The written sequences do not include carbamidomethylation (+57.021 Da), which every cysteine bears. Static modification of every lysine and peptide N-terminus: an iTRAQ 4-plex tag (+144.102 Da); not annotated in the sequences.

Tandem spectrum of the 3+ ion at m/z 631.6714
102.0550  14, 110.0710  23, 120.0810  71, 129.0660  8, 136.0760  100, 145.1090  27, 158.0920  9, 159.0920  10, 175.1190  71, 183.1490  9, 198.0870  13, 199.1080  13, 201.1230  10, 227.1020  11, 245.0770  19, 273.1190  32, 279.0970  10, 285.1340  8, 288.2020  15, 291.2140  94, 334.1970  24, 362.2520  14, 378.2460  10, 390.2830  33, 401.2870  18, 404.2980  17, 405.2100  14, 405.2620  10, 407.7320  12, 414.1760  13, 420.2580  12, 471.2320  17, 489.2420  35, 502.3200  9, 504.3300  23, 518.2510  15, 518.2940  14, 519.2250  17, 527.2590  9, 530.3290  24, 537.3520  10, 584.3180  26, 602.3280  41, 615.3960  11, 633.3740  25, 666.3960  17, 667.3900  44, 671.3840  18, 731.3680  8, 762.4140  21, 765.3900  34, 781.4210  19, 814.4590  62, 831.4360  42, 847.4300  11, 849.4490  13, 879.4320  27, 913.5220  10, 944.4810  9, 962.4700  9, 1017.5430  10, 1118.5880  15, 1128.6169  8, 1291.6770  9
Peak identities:
Imm-E: 102.0550
Imm-H: 110.0710
Imm-F: 120.0810
Imm-Y: 136.0760
cleaved tag: 145.1090
y1-NH3: 158.0920
y1: 175.1190
int. SI: 201.1230
int. FH: 285.1340
y2: 288.2020
y5++: 334.1970
y3: 401.2870
y6++: 407.7320
int. FHE: 414.1760
b3-H2O: 471.2320
b3: 489.2420
int. FHEL: 527.2590
y4: 530.3290
b4-H2O: 584.3180
b4: 602.3280
y5: 667.3900
b5: 765.3900
y6: 814.4590
b6: 879.4320
y7: 913.5220
b7-H2O: 962.4700
y9: 1128.6169
y10: 1291.6770
Sequence: EQSIYNTVFHELIR
Confidence: 0.99
Could also be: -
Chemical formula: C83[13C]3H133N22[15N]O25; Matched intensity: 55%; Cleavages seen: 11 of 13; Protein: Axonemal dynein light chain domain-containing protein 1 (Axdnd1, Q3UZ57); Taxon: Mus musculus; Residues whose order the peaks leave open: E1-S3

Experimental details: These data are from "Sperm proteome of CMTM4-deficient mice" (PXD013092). Species: Mus musculus. Sample conditions: material: sperm; itraq mix: Cmtm4 knockout and wild type. Proteins were subjected to digestion with trypsin. Instrument used: Q Exactive.